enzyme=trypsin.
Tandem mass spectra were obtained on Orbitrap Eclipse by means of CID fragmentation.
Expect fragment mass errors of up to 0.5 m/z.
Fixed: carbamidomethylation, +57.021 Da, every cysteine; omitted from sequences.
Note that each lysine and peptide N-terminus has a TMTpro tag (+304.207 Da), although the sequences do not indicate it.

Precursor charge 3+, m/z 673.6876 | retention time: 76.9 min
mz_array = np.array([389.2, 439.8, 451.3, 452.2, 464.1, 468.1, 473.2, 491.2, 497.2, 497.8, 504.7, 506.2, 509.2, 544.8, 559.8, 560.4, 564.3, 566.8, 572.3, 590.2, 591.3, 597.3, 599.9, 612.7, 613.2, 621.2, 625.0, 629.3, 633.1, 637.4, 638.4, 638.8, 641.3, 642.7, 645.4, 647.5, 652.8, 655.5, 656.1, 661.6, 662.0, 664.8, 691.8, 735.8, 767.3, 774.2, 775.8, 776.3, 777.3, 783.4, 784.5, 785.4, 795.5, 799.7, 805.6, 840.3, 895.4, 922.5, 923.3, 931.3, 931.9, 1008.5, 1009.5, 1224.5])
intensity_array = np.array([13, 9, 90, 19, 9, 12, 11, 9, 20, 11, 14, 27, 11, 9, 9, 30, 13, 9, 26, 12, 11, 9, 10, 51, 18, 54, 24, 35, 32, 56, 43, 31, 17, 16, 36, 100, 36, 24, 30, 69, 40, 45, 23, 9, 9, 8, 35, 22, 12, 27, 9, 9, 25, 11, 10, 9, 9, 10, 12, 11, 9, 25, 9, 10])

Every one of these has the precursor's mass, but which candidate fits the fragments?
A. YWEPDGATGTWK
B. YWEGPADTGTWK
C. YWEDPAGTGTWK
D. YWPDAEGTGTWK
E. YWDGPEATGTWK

Candidate B, YWEGPADTGTWK.

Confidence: very high, 99%
What each peak is: 451.3 -> y1 | 637.4 -> y2 | 795.5 -> y4 | 506.2 -> y6(2+) | 783.4 -> b3 | 840.3 -> b4 | 1008.5 -> b6 | 504.7 -> b6(2+) | 1224.5 -> b8 | 612.7 -> b8(2+) | 641.3 -> b9(2+) | 691.8 -> b10(2+) | 452.2 -> y1+i | 784.5 -> b3+i | 1009.5 -> b6+i